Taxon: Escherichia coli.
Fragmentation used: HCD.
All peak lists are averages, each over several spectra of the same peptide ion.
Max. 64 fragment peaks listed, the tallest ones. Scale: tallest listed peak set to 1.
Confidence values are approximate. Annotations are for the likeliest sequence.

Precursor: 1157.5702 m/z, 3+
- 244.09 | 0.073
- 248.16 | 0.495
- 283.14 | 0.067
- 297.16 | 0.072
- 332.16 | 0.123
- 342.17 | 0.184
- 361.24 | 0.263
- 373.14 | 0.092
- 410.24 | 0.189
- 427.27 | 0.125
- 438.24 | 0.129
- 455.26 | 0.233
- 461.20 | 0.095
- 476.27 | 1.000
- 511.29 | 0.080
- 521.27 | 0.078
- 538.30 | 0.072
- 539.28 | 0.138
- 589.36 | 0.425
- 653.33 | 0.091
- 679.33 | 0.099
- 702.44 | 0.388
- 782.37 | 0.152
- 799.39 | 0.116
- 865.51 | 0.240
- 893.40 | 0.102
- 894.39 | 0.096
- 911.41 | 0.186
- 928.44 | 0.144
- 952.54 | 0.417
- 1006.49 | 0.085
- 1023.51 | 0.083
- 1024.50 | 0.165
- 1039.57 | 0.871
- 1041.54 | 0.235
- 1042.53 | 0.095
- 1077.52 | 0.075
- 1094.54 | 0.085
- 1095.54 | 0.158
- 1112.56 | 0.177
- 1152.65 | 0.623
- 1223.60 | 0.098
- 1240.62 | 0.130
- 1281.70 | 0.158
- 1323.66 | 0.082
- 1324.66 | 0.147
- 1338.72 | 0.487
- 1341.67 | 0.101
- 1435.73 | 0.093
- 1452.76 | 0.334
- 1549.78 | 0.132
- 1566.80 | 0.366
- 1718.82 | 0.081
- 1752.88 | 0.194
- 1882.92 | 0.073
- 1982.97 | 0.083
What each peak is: 248.16 -> y2, 361.24 -> y3, 476.27 -> y4, 589.36 -> y5, 702.44 -> y6, 865.51 -> y7, 952.54 -> y8, 1039.57 -> y9, 1152.65 -> y10, 1281.70 -> y11, 1338.72 -> y12, 1452.76 -> y13, 1566.80 -> y14, 1752.88 -> y15, 1982.97 -> y17, 342.17 -> b4, 455.26 -> b5, 799.39 -> b8, 928.44 -> b9, 1112.56 -> b11, 1240.62 -> b12, 1341.67 -> b13, 1718.82 -> b16, 511.29 -> y9-H2O²⁺, 1435.73 -> y13-NH3, 1549.78 -> y14-NH3, 438.24 -> b5-NH3, 538.30 -> b6-H2O, 539.28 -> b6-NH3, 653.33 -> b7-NH3, 782.37 -> b8-NH3, 911.41 -> b9-NH3, 1023.51 -> b10-H2O, 1024.50 -> b10-NH3, 1094.54 -> b11-H2O, 1095.54 -> b11-NH3, 1223.60 -> b12-NH3, 1323.66 -> b13-H2O, 427.27 -> a5, 244.09 -> NE internal, 373.14 -> NEE internal
Rank 1: GGLNLTNEELAQTFTEWNNGELSSYLIDITK [0.99]
Mods: none | Cleavages seen: 22 of 30 | Organism: Escherichia coli